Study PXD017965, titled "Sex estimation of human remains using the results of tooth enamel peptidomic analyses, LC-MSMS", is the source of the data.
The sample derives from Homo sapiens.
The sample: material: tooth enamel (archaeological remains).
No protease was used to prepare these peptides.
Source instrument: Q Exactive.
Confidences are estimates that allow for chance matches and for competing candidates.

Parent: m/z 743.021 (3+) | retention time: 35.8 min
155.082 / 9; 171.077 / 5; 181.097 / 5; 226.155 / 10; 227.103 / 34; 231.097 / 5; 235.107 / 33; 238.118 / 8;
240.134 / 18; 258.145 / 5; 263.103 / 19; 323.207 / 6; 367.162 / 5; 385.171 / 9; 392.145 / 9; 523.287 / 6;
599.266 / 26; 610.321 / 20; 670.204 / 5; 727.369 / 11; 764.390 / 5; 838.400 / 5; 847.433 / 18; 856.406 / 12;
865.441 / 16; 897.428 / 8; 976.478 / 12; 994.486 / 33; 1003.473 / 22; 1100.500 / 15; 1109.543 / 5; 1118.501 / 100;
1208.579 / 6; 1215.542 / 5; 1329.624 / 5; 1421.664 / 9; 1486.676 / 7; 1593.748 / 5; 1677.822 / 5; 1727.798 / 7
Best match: DFEKPKEEDPPKAESPGTEP
Conf.: fairly confident
Mods: none; Chemical formula: C97H147N23O37; Monoisotopic mass: 2226.0328 Da; Share of listed intensity explained: 79%; Cleavages seen: 6 of 19; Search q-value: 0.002; Protein's organism: Homo sapiens; Order not fixed by the main ion series: D1-F2, K4-E8, P11-S15, P16-P20
Annotated peaks: 155.082 (int PG), 226.155 (int KP), 227.103 (y2-H2O), 231.097 (int TE), 235.107 (a2), 240.134 (int EK-H2O), 258.145 (int EK), 263.103 (b2), 323.207 (int PPK), 385.171 (y4-H2O), 392.145 (b3), 523.287 (int PPKAE), 599.266 (b10-H2O 2+), 610.321 (int PPKAES), 727.369 (b6-H2O), 856.406 (b7-H2O), 897.428 (y9-H2O), 994.486 (y10-H2O), 1003.473 (b8), 1100.500 (b9-H2O), 1109.543 (y11), 1118.501 (b9), 1215.542 (b10), 1593.748 (y15-NH3), 1727.798 (b15)